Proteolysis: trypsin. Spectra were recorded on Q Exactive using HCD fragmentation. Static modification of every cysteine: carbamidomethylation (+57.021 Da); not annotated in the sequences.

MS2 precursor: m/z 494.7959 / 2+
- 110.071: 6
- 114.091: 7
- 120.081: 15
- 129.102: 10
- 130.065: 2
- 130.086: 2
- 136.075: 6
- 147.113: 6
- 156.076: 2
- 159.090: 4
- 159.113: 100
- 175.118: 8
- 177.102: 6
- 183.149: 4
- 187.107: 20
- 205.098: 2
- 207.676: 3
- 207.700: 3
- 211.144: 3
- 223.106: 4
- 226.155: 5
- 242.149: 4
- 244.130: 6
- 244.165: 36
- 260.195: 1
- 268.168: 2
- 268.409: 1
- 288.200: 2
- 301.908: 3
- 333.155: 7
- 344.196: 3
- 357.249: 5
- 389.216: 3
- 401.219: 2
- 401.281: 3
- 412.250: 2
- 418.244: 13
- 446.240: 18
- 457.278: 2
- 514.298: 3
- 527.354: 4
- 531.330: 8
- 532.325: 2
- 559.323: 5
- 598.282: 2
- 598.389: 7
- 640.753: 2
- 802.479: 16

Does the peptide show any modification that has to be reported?
Negative.

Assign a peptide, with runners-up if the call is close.
SVGFAGIIPK, high, 99%

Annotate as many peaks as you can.
a2 (159.113), y2 (244.165), b2 (187.107), y8 (802.479), Imm-F (120.081), y1-H2O (129.102), y6 (598.389), GFAG internal (333.155), b3 (244.130), GF-CO internal (177.102), y1 (147.113), y2-H2O (226.155), y3 (357.249), y5 (527.354), AGI internal (242.149), IP-CO internal (183.149), IP internal (211.144), FAGI internal (389.216), GF internal (205.098), y1-NH3 (130.086)

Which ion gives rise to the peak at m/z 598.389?
The peak at m/z 598.389 is the ion y6, which here means the last 6 residues (AGIIPK), charge 1+.

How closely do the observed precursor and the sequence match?
Compared with the calculated m/z (494.7949), the error amounts to +2.0 ppm.

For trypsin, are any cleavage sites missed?
The peptide contains none.

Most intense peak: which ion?
The ion observed at m/z 159.113 is a2. It represents the first 2 residues (SV), charge 1+, minus CO.